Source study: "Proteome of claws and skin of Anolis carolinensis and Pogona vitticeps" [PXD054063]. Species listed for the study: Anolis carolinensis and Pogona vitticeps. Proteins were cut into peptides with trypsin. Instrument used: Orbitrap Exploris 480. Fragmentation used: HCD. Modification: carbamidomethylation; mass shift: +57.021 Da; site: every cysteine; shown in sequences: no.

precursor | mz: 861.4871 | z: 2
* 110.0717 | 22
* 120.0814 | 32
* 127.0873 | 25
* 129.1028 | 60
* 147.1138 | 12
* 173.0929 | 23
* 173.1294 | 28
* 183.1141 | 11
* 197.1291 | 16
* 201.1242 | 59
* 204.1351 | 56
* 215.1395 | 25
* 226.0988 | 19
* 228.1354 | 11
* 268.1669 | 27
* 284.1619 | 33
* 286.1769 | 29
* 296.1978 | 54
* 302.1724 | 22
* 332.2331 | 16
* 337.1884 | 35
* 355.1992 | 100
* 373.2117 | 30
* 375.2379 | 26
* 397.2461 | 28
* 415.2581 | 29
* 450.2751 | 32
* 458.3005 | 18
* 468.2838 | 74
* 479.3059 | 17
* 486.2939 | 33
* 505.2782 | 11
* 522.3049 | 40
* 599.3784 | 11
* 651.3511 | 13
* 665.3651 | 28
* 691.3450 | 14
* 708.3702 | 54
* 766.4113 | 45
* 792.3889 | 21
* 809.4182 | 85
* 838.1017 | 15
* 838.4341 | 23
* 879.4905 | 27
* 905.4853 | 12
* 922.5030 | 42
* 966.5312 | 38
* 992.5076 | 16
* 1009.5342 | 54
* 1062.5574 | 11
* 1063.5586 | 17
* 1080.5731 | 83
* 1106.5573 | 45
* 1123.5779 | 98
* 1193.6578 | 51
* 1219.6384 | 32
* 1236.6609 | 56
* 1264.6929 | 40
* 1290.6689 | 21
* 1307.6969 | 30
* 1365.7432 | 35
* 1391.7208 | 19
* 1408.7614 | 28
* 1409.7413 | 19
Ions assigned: 147.1138 -> y1 +K | 204.1351 -> y2 +G | 375.2379 -> y3 +K[Carbamyl] | 522.3049 -> y4 +F | 651.3511 -> y5 +E | 708.3702 -> y6 +G | 809.4182 -> y7 +T | 922.5030 -> y8 +L | 1009.5342 -> y9 +S | 1123.5779 -> y10 +N | 1236.6609 -> y11 +L | 1307.6969 -> y12 +A | 201.1242 -> b2 +LS | 415.2581 -> b4 +IT | 486.2939 -> b5 +A | 599.3784 -> b6 +L | 129.1028 -> y1-H2O | 691.3450 -> y6-NH3 | 792.3889 -> y7-NH3 | 992.5076 -> y9-NH3 | 1106.5573 -> y10-NH3 | 1219.6384 -> y11-NH3 | 1290.6689 -> y12-NH3 | 1391.7208 -> y13-NH3 | 183.1141 -> b2-H2O | 296.1978 -> b3-H2O | 397.2461 -> b4-H2O | 468.2838 -> b5-H2O | 173.1294 -> a2 | 458.3005 -> a5 | 173.0929 -> int TA | 197.1291 -> int IT-H2O | 215.1395 -> int IT | 228.1354 -> int LN | 268.1669 -> int ITA-H2O | 284.1619 -> int SIT-H2O | 286.1769 -> int ITA | 302.1724 -> int SIT | 373.2117 -> int SITA | 120.0814 -> Imm-F
Proposed sequence: LSITALNSLTGEFK[Carbamyl]GK - 0.90
Mods: carbamylation on K14 | Chemical formula: C76H128N20O25 | Calculated monoisotopic mass: 1720.9360 Da | Mass error: +13.8 ppm | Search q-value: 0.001 | Protein: Creatine kinase M-type (CKM, A0A6J0T6F6) | Location: 157-172 | Organism: Pogona vitticeps | Stretches of unproven order: L1-S2, I3-T4